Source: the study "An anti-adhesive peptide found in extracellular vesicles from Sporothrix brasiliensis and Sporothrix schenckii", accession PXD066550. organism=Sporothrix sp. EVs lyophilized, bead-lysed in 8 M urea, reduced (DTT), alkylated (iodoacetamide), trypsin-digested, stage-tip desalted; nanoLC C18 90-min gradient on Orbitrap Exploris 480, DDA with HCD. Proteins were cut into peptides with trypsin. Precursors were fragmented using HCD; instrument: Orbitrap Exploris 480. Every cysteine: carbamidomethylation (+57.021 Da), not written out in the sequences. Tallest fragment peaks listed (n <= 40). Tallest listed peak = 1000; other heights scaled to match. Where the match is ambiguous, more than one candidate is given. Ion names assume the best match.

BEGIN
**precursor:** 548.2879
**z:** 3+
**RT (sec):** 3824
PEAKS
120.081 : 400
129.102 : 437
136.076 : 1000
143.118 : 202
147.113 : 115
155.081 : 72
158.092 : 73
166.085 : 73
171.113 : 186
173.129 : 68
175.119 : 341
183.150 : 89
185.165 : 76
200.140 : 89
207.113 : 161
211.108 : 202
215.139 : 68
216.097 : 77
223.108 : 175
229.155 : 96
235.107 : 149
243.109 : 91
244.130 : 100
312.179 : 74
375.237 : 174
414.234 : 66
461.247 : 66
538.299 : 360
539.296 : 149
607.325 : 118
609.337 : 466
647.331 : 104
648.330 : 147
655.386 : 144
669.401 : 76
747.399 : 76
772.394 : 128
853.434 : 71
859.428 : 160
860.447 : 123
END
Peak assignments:
- imm(Y), 136.076
- a2, 143.118
- y1-17, 158.092
- b2, 171.113
- y1, 175.119
- AK internal, 200.140
- YA-28 internal, 207.113
- YA internal, 235.107
- KN(deam) internal, 244.130
- y3, 375.237
- KN(deam)GL internal, 414.234
- y4, 538.299
- y5, 609.337
- b7, 655.386
- y6, 772.394
- b9-18, 853.434
- y7, 859.428
Potential peptides: {"VAAKN(deam)GLESYAYSLR": "fairly confident, 90%"}
Monoisotopic mass: 1641.8362 Da
Share of listed intensity explained: 57%
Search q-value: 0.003
Measured neutral mass: 1641.842 Da